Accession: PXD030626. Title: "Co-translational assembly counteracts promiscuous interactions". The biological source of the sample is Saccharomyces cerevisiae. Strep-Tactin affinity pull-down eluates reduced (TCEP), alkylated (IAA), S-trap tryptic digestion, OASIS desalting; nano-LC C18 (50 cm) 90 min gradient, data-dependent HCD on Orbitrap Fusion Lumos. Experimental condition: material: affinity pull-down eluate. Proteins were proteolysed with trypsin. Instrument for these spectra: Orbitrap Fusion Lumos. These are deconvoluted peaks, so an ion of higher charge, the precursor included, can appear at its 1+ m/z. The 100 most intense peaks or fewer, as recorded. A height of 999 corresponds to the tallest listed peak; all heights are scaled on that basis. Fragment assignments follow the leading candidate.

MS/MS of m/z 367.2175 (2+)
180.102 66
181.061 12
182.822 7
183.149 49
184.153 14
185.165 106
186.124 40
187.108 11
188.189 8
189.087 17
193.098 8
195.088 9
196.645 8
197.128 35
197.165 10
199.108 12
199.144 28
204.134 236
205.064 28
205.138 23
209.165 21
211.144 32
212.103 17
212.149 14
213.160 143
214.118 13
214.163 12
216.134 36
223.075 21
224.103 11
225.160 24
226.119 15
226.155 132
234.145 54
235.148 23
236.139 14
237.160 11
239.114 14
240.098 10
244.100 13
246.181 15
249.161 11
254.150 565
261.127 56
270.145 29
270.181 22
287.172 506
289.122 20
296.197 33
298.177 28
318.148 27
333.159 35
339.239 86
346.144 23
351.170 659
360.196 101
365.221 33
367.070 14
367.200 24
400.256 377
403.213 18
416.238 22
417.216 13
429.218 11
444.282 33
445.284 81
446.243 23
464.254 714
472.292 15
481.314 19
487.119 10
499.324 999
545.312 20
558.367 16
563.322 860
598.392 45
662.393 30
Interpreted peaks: y(2) at 204.134, y(3) at 351.170, y(4) at 464.254, y(5) at 563.322, y(6) at 662.393, b(3) at 270.181, y(2)-H2O at 186.124, y(2)-NH3 at 187.108, y(3)-CH4SO at 287.172, y(3)-H2O at 333.159, y(4)-CH4SO at 400.256, y(4)-H2O at 446.243, y(5)-CH4SO at 499.324, y(6)-CH4SO at 598.392, int LM(ox)G at 318.148, int VLM(ox) at 360.196, int VLM(ox)G at 417.216, y(2)+i at 205.138
Suggested sequence: AVVLM(ox)GK
Reliability: 90%
Competing matches: none in contention
Explained intensity: 68%
Backbone bonds with an ion: 5 of 6
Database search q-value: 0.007
Protein: Large ribosomal subunit protein uL10 (RPP0, P05317)
Position in protein: 49-55
Taxon: Saccharomyces cerevisiae
Measured neutral mass: 732.420 Da
Order not fixed by the main ion series: G6-K7